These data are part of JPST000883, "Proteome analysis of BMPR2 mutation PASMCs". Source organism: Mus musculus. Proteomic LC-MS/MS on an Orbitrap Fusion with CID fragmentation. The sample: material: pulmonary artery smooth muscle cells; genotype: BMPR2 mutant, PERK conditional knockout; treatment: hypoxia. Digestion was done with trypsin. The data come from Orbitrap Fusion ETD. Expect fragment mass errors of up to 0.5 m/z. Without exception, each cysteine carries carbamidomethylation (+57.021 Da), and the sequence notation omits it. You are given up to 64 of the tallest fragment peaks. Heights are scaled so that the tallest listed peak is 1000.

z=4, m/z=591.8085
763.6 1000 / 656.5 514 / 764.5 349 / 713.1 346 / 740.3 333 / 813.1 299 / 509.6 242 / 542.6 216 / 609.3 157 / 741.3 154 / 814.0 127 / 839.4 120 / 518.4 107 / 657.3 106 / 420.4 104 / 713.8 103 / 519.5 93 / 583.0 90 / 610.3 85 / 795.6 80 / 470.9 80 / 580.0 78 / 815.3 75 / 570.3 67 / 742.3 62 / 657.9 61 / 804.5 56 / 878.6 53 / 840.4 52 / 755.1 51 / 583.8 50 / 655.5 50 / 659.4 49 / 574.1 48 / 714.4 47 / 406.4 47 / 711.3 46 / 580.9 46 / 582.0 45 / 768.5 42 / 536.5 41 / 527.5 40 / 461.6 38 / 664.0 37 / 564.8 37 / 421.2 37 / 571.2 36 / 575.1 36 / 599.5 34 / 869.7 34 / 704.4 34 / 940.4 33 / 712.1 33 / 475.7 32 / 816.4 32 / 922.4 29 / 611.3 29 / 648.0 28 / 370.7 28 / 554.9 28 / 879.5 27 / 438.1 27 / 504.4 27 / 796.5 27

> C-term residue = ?
Lysine, written K.

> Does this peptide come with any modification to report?
No.

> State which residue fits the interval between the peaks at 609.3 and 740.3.
Delta = 131.0; match: methionine (M) (residue mass 131.0).

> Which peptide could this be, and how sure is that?
KFTTMMVTLNCPELQPPTKK (firm)

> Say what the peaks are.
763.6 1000 y13^2+ / 656.5 514 y11^2+ / 764.5 349 ? / 713.1 346 y12^2+ or b12^2+ / 740.3 333 b6 / 813.1 299 y14^2+ / 509.6 242 y13^3+ / 542.6 216 y14^3+ / 609.3 157 b5 / 741.3 154 b6 isotope / 814.0 127 ? / 839.4 120 b7 / 518.4 107 ? / 657.3 106 ? / 420.4 104 b7^2+ / 713.8 103 ? / 519.5 93 ? / 583.0 90 ? / 610.3 85 ? / 795.6 80 ? / 470.9 80 ? / 580.0 78 ? / 815.3 75 ? / 570.3 67 y5 / 742.3 62 ? / 657.9 61 ? / 804.5 56 ? / 878.6 53 ? / 840.4 52 b7 isotope / 755.1 51 ? / 583.8 50 ? / 655.5 50 ? / 659.4 49 ? / 574.1 48 ? / 714.4 47 ? / 406.4 47 ? / 711.3 46 ? / 580.9 46 ? / 582.0 45 ? / 768.5 42 ? / 536.5 41 ? / 527.5 40 ? / 461.6 38 ? / 664.0 37 ? / 564.8 37 ? / 421.2 37 ? / 571.2 36 ? / 575.1 36 ? / 599.5 34 ? / 869.7 34 ? / 704.4 34 ? / 940.4 33 ? / 712.1 33 ? / 475.7 32 ? / 816.4 32 ? / 922.4 29 ? / 611.3 29 ? / 648.0 28 ? / 370.7 28 ? / 554.9 28 ? / 879.5 27 ? / 438.1 27 ? / 504.4 27 ? / 796.5 27 ?